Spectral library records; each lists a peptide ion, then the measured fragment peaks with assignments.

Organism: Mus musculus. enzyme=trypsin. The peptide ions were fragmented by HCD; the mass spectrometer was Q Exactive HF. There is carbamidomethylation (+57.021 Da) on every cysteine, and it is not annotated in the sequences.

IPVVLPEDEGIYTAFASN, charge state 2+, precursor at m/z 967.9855
(120.080, 0.742)[imm. F]  (129.102, 0.084)  (133.060, 0.536)[y1]  (136.075, 0.933)[imm. Y]  (159.076, 0.115)[internal AS]
(169.132, 0.065)[internal PV-CO]  (175.118, 0.110)  (191.117, 0.146)[internal AF-CO]  (197.127, 0.114)[internal PV]  (202.081, 0.104)[y2-H2O]
(203.065, 0.249)[y2-NH3]  (211.143, 0.133)[b2]  (219.112, 0.272)[internal AF]  (220.092, 0.670)[y2]  (230.079, 0.089)
(247.106, 0.564)[internal YT-H2O]  (265.117, 0.088)[internal YT]  (273.118, 0.168)[y3-H2O]  (288.202, 0.093)  (291.128, 0.181)[y3]
(296.195, 0.334)[internal PVV]  (306.144, 0.105)[internal FAS]  (310.211, 0.199)[b3]  (318.143, 0.149)  (320.159, 0.119)[internal TAF]
(342.128, 0.118)[internal PED]  (360.191, 0.074)  (381.284, 0.140)[a4]  (391.196, 0.064)[internal TAFA]  (409.279, 0.623)[b4]
(420.186, 0.086)[y4-H2O]  (438.196, 0.130)[y4]  (471.171, 0.096)[internal PEDE]  (494.367, 0.142)[a5]  (522.363, 0.477)[b5]
(525.202, 0.187)  (525.276, 0.146)  (528.192, 0.099)[internal PEDEG]  (548.316, 0.070)  (581.819, 0.219)
(613.283, 0.105)  (641.275, 0.264)[internal PEDEGI]  (663.352, 0.096)  (704.869, 0.348)  (713.873, 0.146)
(740.393, 0.136)  (754.359, 0.104)  (801.421, 0.093)  (804.339, 0.117)  (863.485, 0.074)[b8]
(887.373, 0.209)  (905.384, 0.069)  (943.364, 0.093)  (949.358, 0.065)  (952.367, 0.090)
(958.367, 0.216)  (976.421, 0.076)  (992.534, 0.110)[b9]  (1031.540, 0.070)[b10-H2O]  (1049.547, 0.934)[b10]
(1144.622, 0.090)[b11-H2O]  (1162.630, 1.000)[b11]  (1325.696, 0.098)[b12]  (1408.734, 0.073)[b13-H2O]
Probability correct: 99%

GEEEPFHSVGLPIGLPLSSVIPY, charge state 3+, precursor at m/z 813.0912
(120.080, 0.051)[imm. F]  (129.102, 0.027)  (130.086, 0.012)  (136.075, 0.021)[imm. Y]  (147.112, 0.020)
(159.076, 0.011)[a2]  (182.080, 0.015)[y1]  (183.148, 0.136)[internal LP-CO]  (187.070, 0.023)[b2]  (201.122, 0.011)[internal LS]
(211.143, 0.109)[internal LP]  (233.127, 0.013)  (256.127, 0.014)  (268.164, 0.086)[internal GLP]  (278.151, 0.016)
(279.132, 1.000)[y2]  (280.164, 0.040)[internal PLS-H2O]  (298.175, 0.085)[internal PLS]  (349.185, 0.065)  (353.253, 0.043)
(367.196, 0.078)  (379.232, 0.014)  (381.248, 0.054)[internal GLPI]  (385.206, 0.036)[internal PLSS]  (392.216, 0.021)[y3]
(438.269, 0.017)  (448.253, 0.013)  (456.279, 0.027)  (466.264, 0.069)  (484.274, 0.057)[internal PLSSV]
(569.363, 0.013)  (577.774, 0.012)  (579.347, 0.016)  (591.384, 0.012)[internal PIGLPL]  (597.358, 0.050)[internal PLSSVI]
(625.308, 0.011)[internal PFHSVG]  (626.305, 0.013)  (640.301, 0.020)[b12++]  (668.809, 0.015)  (711.351, 0.012)
(725.351, 0.059)[b14++]  (738.390, 0.026)  (767.898, 0.018)  (781.892, 0.026)[b15++]  (782.395, 0.034)[b15++ M+1]
(826.331, 0.024)[b7]  (830.422, 0.019)[b16++]  (846.510, 0.015)  (864.513, 0.013)  (913.364, 0.024)[b8]
(956.372, 0.012)  (977.599, 0.012)  (994.423, 0.014)[b9-H2O]  (1012.430, 0.028)[b9]  (1069.454, 0.042)[b10]
(1118.629, 0.012)  (1154.542, 0.028)[a11]  (1164.527, 0.015)[b11-H2O]  (1182.537, 0.184)[b11]  (1250.598, 0.013)
(1392.675, 0.033)[b13]  (1449.695, 0.048)[b14]  (1534.786, 0.024)[a15]  (1562.778, 0.152)[b15]
Probability correct: 99%